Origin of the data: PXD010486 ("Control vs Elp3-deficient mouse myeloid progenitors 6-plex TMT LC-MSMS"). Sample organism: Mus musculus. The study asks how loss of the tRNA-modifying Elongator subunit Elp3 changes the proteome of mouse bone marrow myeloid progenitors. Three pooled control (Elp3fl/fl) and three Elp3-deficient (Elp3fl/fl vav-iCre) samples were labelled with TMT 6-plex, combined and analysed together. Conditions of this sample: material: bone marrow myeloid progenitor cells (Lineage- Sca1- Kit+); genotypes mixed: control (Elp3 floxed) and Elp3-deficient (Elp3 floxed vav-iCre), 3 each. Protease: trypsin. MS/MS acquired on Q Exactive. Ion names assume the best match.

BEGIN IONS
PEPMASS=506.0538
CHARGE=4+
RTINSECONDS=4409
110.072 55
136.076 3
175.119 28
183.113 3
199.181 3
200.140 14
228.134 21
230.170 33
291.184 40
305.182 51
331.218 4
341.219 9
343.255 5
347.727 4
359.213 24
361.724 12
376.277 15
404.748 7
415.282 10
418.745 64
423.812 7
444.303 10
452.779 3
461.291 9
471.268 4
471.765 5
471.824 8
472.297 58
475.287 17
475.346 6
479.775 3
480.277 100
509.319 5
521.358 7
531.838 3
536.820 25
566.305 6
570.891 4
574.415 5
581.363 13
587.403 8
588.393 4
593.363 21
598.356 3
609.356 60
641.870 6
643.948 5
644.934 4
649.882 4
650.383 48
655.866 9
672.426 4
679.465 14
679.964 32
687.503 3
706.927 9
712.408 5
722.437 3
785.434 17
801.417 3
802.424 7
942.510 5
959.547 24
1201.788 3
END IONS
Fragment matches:
m/z 175.119: y1
m/z 959.547: y6
m/z 480.277: y6++
m/z 536.820: y7++
m/z 593.363: y8++
m/z 650.383: y9++
m/z 706.927: y10++
m/z 359.213: b1
m/z 472.297: b2
m/z 609.356: b3
m/z 305.182: b3++
m/z 722.437: b4
m/z 361.724: b4++
m/z 418.745: b5++
m/z 475.287: b6++
m/z 471.268: y6-H2O++
m/z 471.765: y6-NH3++
m/z 641.870: y9-NH3++
m/z 331.218: a1
m/z 444.303: a2
m/z 581.363: a3
m/z 200.140: int. IN-CO
m/z 228.134: int. IN
m/z 341.219: int. INL
m/z 785.434: int. PSK[+229.1629]QD
m/z 110.072: H immonium
m/z 230.170: whole tag
Assignment: [+229.1629]-ELHINLIPSK[+229.1629]QDR
P(correct): 99%
Molecular formula: C84[13C]8H155N23[15N]2O25
Error: +1.3 ppm
Intensity explained: 73%
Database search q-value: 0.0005
From protein: Heat shock protein HSP 90-alpha (Hsp90aa1, P07901)
Stretches of unproven order: P8-D12